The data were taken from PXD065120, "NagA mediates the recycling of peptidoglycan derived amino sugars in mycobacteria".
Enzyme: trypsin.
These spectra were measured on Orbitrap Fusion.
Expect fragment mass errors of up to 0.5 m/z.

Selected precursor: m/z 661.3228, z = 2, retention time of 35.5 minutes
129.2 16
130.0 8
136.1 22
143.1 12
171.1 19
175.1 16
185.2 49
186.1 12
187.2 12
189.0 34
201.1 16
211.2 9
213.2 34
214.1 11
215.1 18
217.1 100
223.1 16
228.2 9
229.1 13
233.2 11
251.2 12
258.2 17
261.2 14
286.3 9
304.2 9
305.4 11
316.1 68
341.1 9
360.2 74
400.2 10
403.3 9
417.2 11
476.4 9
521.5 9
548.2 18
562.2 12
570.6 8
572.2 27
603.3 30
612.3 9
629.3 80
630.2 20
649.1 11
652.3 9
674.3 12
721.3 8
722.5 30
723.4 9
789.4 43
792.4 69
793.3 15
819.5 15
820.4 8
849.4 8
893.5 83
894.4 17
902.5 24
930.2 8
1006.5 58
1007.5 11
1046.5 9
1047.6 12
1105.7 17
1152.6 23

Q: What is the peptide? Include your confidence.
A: SEVLTYGPDGQR
Chance of being right: 99%

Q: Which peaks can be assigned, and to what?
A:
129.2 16 ?
130.0 8 ?
136.1 22 immonium Y
143.1 12 ?
171.1 19 ?
175.1 16 y1
185.2 49 ?
186.1 12 ?
187.2 12 ?
189.0 34 a2
201.1 16 ?
211.2 9 ?
213.2 34 ?
214.1 11 ?
215.1 18 ?
217.1 100 b2
223.1 16 ?
228.2 9 ?
229.1 13 ?
233.2 11 ?
251.2 12 ?
258.2 17 ?
261.2 14 ?
286.3 9 ?
304.2 9 ?
305.4 11 ?
316.1 68 b3
341.1 9 ?
360.2 74 y3
400.2 10 ?
403.3 9 ?
417.2 11 ?
476.4 9 ?
521.5 9 ?
548.2 18 ?
562.2 12 ?
570.6 8 ?
572.2 27 y5
603.3 30 ?
612.3 9 y6-NH3
629.3 80 y6
630.2 20 y6 13C
649.1 11 ?
652.3 9 precursor-H2O²⁺
674.3 12 ?
721.3 8 ?
722.5 30 ?
723.4 9 ?
789.4 43 ?
792.4 69 y7
793.3 15 y7 13C
819.5 15 a8
820.4 8 ?
849.4 8 ?
893.5 83 y8
894.4 17 y8 13C
902.5 24 ?
930.2 8 ?
1006.5 58 y9
1007.5 11 y9 13C
1046.5 9 ?
1047.6 12 ?
1105.7 17 y10
1152.6 23 ?

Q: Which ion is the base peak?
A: m/z 217.1 is labelled b2, which refers to the first 2 residues (SE), charge 1+.

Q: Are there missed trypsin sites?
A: None present.